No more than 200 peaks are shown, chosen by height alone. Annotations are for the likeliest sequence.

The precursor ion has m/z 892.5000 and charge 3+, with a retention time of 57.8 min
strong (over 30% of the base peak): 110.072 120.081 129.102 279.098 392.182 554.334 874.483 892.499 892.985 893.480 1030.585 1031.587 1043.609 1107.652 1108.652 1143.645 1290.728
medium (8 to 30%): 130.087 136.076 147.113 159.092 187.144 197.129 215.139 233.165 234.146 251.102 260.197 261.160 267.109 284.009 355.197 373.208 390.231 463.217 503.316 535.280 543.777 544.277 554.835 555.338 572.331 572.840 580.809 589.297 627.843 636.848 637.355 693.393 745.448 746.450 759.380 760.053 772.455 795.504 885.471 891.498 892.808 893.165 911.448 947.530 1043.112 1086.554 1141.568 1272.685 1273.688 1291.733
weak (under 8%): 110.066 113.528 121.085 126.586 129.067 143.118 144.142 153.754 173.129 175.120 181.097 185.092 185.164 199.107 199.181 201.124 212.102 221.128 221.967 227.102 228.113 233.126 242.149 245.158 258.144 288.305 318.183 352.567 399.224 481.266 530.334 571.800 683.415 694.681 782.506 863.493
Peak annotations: y1 +K (147.113); y3 +KD (390.231); y4 +I (503.316); y6 +LE (745.448); y7 +E (874.483); y9 +GV (1030.585); y10 +L (1143.645); y10 2+ (572.331); y11 +F (1290.728); y18 2+ (1043.112); b2 +DY (279.098); b3 +L (392.182); b4 +A (463.217); b11 (1272.685); b11 2+ (636.848); b12 2+ +I (693.393); y1-H2O (129.102); y1-NH3 (130.087); y3-NH3 (373.208); b10-H2O (1141.568); b10-NH3 2+ (571.800); b11-H2O 2+ (627.843); a2 (251.102); p 3+ (892.499); internal IT-CO (187.144); internal IT-H2O (197.129); internal PE-CO (199.107); internal IT (215.139); internal PE (227.102); internal IF-CO (233.165); internal EK (258.144); internal IF (261.160); internal FLG (318.183); internal PEK (355.197); internal LGVE (399.224); Imm-F (120.081); Imm-Y (136.076); Imm-F isotope (121.085); b11 2+ isotope (637.355); y9 isotope (1031.587); b11 isotope (1273.688); y11 isotope (1291.733)
Best candidate: DYLAQPEKITLIFLGVELEIKDK - near certain
Error: -1.9 ppm; Matched intensity: 56%; Organism: Homo sapiens; Neutral mass: 2674.478 Da; Residues whose order the peaks leave open: D1-Y2, P6-L11, G15-V16, L18-E19, K21-D22

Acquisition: The biological material was derived from Homo sapiens. Digestion was done with trypsin. Peptides were fragmented with HCD.